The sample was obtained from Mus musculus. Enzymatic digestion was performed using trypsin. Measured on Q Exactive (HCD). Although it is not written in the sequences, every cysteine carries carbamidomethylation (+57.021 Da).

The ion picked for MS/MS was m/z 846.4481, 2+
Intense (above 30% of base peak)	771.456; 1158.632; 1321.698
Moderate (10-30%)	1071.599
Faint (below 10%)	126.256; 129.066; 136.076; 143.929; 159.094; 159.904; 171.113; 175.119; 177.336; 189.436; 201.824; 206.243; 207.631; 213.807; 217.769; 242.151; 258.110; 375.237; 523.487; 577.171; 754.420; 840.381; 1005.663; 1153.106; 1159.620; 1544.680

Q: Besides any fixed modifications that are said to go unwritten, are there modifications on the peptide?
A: No, nothing to report.

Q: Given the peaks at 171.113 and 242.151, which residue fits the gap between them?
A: The difference is 71.038, which corresponds to alanine (A), residue mass 71.037.

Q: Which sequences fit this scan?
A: IGAEYSSNVPIWSLR
ID confidence: secure

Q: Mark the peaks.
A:
mz,ion
129.066,GA internal
136.076,imm(Y)
159.094,imm(W)
171.113,b2
175.119,y1
242.151,b3
258.110,GAE internal
375.237,y3
771.456,y6
1071.599,y9
1158.632,y10
1321.698,y11

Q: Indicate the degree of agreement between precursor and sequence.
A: Error in ppm: +8.1 (calculated m/z 846.4412).

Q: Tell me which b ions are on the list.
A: b2 and b3.